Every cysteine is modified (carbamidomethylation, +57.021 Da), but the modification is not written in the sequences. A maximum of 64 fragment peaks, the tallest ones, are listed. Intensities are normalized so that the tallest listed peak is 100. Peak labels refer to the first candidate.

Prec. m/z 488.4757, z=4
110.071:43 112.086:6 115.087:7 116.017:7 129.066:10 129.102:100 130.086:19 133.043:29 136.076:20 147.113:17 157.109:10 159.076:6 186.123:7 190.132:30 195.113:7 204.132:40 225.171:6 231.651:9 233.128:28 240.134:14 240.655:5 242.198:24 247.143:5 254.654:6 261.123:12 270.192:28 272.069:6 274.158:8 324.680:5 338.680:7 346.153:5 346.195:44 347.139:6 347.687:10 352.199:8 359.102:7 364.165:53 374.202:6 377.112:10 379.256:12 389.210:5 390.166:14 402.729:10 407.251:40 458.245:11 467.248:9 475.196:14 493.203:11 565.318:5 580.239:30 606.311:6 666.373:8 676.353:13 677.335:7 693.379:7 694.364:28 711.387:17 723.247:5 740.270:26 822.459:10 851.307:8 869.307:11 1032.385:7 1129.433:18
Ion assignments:
* 147.113 = y1
* 204.132 = y2
* 364.165 = y3
* 493.203 = y4
* 580.239 = y5
* 740.270 = y6
* 869.307 = y7
* 1032.385 = y8
* 1129.433 = y9
* 270.192 = b2
* 407.251 = b3
* 254.654 = b4++
* 565.318 = b5
* 694.364 = b6
* 347.687 = b6++
* 822.459 = b7
* 606.311 = b10++
* 129.102 = y1-H2O
* 130.086 = y1-NH3
* 186.123 = y2-H2O
* 346.153 = y3-H2O
* 347.139 = y3-NH3
* 475.196 = y4-H2O
* 723.247 = y6-NH3
* 851.307 = y7-H2O
* 274.158 = b5-H2O++
* 676.353 = b6-H2O
* 677.335 = b6-NH3
* 338.680 = b6-H2O++
* 402.729 = b7-H2O++
* 242.198 = a2
* 379.256 = a3
* 159.076 = int. TG
* 233.128 = int. PY-CO
* 261.123 = int. PY
* 352.199 = int. IHT
* 359.102 = int. ECS-H2O
* 377.112 = int. ECS
* 390.166 = int. PYE
* 110.071 = immonium H
* 112.086 = immonium R-NH3
* 133.043 = immonium C(cam)
* 136.076 = immonium Y
Top candidate: RIHTGEKPYECSECGK
Probability correct: 99%
Mods: only the fixed ones
Formula: C80H127N25O28S2
Error: +0.7 ppm
Intensity explained: 77%
Bond coverage: 14 of 15
Stretches of unproven order: R1-I2

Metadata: Recorded for this sample: run type: standard. Note that fragmentation was by HCD. The sample consists of synthetic peptides.